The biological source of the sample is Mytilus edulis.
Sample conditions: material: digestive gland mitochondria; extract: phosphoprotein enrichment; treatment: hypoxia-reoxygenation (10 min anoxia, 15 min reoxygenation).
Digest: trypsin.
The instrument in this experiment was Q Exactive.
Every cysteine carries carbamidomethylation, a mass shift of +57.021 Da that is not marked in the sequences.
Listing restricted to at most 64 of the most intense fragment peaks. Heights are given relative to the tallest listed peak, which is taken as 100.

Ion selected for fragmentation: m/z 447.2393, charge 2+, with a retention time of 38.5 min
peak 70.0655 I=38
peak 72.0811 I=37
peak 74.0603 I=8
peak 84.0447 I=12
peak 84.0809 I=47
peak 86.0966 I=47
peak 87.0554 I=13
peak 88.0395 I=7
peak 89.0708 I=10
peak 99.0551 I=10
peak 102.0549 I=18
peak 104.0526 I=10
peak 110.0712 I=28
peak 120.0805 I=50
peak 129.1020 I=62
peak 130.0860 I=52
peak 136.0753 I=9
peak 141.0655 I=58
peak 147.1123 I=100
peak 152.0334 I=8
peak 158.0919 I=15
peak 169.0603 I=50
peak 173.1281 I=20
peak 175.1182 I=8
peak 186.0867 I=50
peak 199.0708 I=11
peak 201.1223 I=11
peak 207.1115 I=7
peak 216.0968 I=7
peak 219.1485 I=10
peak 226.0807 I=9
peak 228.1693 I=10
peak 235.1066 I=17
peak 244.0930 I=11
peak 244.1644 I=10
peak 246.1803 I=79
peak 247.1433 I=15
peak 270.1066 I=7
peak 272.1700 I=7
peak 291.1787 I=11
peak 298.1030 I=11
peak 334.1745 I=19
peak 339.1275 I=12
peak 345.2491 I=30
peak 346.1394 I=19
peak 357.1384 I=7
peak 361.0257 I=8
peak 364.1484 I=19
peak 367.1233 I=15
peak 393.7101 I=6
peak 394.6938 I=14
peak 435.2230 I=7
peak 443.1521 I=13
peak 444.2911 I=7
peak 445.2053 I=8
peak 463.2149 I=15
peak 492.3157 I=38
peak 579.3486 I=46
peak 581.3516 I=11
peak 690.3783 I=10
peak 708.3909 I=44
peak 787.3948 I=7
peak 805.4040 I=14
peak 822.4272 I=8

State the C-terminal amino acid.
K, lysine.

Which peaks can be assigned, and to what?
147.1123: y1
246.1803: y2
345.2491: y3
492.3157: y4
579.3486: y5
708.3909: y6
822.4272: y7
186.0867: b2
129.1020: y1-H2O
130.0860: y1-NH3
228.1693: y2-H2O
690.3783: y6-H2O
805.4040: y7-NH3
169.0603: b2-NH3
298.1030: b3-NH3
158.0919: a2
207.1115: internal-SF-CO
216.0968: internal-NE-CO
219.1485: internal-FV-CO
226.0807: internal-NE-H2O
235.1066: internal-SF
244.0930: internal-NE
247.1433: internal-FV
334.1745: internal-SFV
346.1394: internal-ESF-H2O
364.1484: internal-ESF
463.2149: internal-ESFV
72.0811: V immonium
84.0447: E-H2O immonium
84.0809: K-NH3 immonium
87.0554: N immonium
102.0549: E immonium
120.0805: F immonium

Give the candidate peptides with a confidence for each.
* ANESFVVK (prob. 99%)